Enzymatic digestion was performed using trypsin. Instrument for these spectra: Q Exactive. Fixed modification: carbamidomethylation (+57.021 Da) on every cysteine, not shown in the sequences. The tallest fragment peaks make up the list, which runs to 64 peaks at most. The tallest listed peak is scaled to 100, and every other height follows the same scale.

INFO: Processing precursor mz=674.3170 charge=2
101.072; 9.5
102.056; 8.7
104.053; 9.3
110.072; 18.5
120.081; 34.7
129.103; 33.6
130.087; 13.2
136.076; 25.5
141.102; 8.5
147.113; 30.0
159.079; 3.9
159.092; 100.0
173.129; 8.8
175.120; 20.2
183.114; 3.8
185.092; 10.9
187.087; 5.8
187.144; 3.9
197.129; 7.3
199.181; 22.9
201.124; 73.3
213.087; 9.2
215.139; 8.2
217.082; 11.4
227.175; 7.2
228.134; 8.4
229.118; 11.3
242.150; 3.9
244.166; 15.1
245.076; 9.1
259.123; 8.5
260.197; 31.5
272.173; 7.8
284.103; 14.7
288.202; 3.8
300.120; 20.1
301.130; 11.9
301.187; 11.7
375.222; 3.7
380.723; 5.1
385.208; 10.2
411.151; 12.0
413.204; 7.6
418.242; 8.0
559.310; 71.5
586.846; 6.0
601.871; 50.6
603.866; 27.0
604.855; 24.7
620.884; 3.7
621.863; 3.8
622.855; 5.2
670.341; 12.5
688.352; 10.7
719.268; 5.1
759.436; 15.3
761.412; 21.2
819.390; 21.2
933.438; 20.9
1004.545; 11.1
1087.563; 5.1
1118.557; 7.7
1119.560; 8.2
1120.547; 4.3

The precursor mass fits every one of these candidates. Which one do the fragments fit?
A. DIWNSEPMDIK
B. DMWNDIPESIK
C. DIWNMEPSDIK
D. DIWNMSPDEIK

Candidate C: DIWNMEPSDIK.

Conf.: 99%
Marked peaks:
102.056 E immonium
104.053 M immonium
129.103 y1-H2O
130.087 y1-NH3
147.113 y1
159.092 W immonium
201.124 a2
229.118 b2
260.197 y2
300.120 internal-PSD
375.222 y3
413.204 internal-PSDI
559.310 y5
670.341 y6-H2O
688.352 y6
819.390 y7
933.438 y8